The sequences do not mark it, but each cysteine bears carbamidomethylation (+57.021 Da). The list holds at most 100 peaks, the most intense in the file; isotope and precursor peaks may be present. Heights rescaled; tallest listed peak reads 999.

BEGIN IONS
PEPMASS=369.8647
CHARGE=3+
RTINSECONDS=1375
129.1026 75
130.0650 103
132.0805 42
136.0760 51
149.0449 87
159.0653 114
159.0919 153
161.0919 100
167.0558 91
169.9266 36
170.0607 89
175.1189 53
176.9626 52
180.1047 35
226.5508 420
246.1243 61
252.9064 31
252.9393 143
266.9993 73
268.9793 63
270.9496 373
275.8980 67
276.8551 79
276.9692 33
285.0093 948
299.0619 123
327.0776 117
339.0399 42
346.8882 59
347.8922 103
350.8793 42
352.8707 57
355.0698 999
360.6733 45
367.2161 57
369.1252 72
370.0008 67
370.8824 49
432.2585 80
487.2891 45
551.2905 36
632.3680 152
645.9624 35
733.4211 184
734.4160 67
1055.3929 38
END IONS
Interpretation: TSWTSLKER
Certainty: 90%
Molecular formula: C48H78N14O16
Cleavages seen: 4 of 8
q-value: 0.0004
Precursor neutral mass: 1106.572 Da
Peaks accounted for:
* 175.1189 = y1
* 432.2585 = y3
* 632.3680 = y5
* 733.4211 = y6
* 367.2161 = y6^2
* 161.0919 = a2
* 159.0919 = imm. W

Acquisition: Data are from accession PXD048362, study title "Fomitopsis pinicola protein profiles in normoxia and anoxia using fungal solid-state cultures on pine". Species sampled: Fomitopsis pinicola. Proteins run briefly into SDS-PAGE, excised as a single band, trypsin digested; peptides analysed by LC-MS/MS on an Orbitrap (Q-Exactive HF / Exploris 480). Digestion was done with trypsin. These spectra were measured on Orbitrap Exploris 480.